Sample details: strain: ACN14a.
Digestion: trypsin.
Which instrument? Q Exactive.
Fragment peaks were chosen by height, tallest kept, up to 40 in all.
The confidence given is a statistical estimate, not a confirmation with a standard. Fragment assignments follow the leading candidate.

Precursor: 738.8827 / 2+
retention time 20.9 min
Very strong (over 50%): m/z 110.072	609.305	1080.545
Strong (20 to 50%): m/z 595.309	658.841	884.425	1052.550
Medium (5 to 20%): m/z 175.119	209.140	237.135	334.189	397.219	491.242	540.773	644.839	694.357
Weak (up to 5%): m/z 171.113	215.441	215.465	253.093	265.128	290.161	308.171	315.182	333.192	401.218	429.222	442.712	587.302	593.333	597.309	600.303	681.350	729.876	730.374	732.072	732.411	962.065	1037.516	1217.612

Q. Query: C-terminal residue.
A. The residue is alanine (A).

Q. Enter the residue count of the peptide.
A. Residues: 15.

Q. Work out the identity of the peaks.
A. 110.072 (imm. H) | 171.113 (internal-VA) | 209.140 (internal-VH-CO) | 237.135 (internal-VH) | 308.171 (internal-HVA) | 315.182 (b3) | 334.189 (internal-PVH) | 397.219 (y4) | 429.222 (b4) | 442.712 (b9++) | 491.242 (b10++) | 540.773 (b11++) | 593.333 (y6) | 597.309 (b6) | 600.303 (b12-H2O++) | 609.305 (b12++) | 658.841 (b13++) | 694.357 (b14++) | 729.876 (precursor-H2O++) | 730.374 (precursor-NH3++) | 884.425 (b9) | 1052.550 (a11) | 1080.545 (b11) | 1217.612 (b12)

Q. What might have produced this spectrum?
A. TGRNPATGEPVHVAA (prob. 99%)

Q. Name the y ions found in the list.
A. y4 and y6.